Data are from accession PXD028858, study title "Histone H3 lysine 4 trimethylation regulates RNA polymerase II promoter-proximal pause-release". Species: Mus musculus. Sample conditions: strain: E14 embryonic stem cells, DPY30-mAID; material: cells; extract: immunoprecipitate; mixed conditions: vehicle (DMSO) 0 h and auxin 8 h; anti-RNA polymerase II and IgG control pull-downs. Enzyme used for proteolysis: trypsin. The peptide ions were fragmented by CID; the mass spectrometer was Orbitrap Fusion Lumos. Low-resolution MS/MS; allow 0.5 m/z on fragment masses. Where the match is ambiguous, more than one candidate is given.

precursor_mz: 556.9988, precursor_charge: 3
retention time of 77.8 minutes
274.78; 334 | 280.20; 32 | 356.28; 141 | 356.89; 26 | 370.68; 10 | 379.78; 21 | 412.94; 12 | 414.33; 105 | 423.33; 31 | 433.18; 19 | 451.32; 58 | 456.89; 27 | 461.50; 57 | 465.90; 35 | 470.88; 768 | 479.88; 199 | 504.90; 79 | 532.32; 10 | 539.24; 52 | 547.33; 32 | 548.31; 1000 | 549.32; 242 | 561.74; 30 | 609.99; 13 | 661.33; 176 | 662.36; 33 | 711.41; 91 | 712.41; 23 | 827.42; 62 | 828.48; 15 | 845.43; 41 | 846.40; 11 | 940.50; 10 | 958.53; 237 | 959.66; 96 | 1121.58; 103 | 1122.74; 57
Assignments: 451.32 is y1 +K(tmtpro), 548.31 is y2 +P, 274.78 is y2++, 711.41 is y3 +Y, 356.28 is y3++, 504.90 is y6++ +PSL, 532.32 is b2 +(tmtpro)-NI, 661.33 is b3 +E, 379.78 is b4++ +P, 845.43 is b5 +S, 423.33 is b5++, 958.53 is b6 +L, 479.88 is b6++, 1121.58 is b7 +Y, 561.74 is b7++, 827.42 is b5-H2O, 414.33 is b5-H2O++, 470.88 is b6-H2O++, 549.32 is y2 isotope, 662.36 is b3 isotope, 712.41 is y3 isotope, 846.40 is b5 isotope, 959.66 is b6 isotope, 1122.74 is b7 isotope
Likeliest peptide: (tmtpro)-NIEPSLYPK(tmtpro), high
Molecular formula: C65[13C]14H127N13[15N]4O21 | Matched intensity: 92% | Protein: RNA polymerase II-associated protein 3 (Rpap3, Q9D706) | Residues: 567-575 | Order not shown by the fragments: N1-I2